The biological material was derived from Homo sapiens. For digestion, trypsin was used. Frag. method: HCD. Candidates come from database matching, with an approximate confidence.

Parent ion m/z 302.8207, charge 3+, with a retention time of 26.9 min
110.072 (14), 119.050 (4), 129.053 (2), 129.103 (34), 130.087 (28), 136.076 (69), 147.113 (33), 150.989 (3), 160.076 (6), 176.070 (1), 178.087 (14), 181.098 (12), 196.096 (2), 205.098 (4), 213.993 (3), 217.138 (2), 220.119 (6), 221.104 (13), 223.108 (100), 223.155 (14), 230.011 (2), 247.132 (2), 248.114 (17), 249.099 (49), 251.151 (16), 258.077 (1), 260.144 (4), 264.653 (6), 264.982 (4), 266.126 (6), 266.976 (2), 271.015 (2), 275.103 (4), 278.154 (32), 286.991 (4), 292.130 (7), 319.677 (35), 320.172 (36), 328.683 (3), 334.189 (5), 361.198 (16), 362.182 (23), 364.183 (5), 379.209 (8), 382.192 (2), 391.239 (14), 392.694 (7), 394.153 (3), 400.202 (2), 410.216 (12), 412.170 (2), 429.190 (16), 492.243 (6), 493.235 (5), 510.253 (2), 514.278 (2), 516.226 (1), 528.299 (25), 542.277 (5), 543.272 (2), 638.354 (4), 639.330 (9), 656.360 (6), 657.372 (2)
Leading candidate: SYQHIMK (very strong)
Modifications: none
Elemental formula: C40H63N11O11S
Calculated monoisotopic mass: 905.4429 Da
Error: -2.9 ppm
Explained intensity: 64%
Backbone bonds with an ion: 6 of 6
Organism: Homo sapiens
Order not fixed by the main ion series: none
Assigned peaks: 223.108 a2, 136.076 immonium Y, 320.172 y5-NH3²⁺, 129.103 y1-H2O, 147.113 y1, 278.154 y2, 130.087 y1-NH3, 528.299 y4, 429.190 internal YQH, 251.151 internal HI, 391.239 y3, 223.155 internal HI-CO, 110.072 immonium H, 410.216 y6²⁺, 639.330 y5-NH3, 379.209 internal QHI, 292.130 internal YQ, 656.360 y5, 264.653 y4²⁺, 266.126 internal QH, 542.277 internal YQHI, 260.144 y2-H2O, 328.683 y5²⁺, 510.253 internal QHIM, 382.192 internal HIM, 516.226 b4